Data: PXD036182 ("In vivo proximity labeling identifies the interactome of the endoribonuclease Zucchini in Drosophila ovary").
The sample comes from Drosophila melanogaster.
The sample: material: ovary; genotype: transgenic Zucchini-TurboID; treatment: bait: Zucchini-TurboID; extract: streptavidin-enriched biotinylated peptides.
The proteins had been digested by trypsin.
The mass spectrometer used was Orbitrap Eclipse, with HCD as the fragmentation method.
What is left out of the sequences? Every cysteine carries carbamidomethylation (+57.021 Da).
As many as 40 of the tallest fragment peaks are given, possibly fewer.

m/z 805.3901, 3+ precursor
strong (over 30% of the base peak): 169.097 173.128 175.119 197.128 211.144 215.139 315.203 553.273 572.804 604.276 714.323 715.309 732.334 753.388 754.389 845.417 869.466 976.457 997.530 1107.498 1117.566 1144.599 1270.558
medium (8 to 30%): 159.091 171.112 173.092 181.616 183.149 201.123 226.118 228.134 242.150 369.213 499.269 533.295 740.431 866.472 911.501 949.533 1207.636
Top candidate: AAGEVKALEQFYMMLQCEPAK - very high
Molecular formula: C106H168N26O32S3
Theoretical neutral mass: 2413.1480 Da
Error: +0.2 ppm
Bonds covered: 10 of 20
Protein match: Protein pelota (pelo, P48612)
Residues: 271-291
Protein's organism: Drosophila melanogaster
Observed mass: 2413.148 Da
Peak annotations:
m/z 845.42: y7
m/z 1107.50: y9
m/z 997.53: b10
m/z 976.46: y8
m/z 315.20: y3
m/z 1144.60: b11
m/z 732.33: y6
m/z 604.28: y5
m/z 869.47: b9
m/z 1270.56: y10
m/z 715.31: y6-NH3
m/z 714.32: y6-H2O
m/z 169.10: int PA
m/z 572.80: b11 2+
m/z 242.15: int LQ
m/z 201.12: y2-NH3
m/z 499.27: b10 2+
m/z 740.43: b8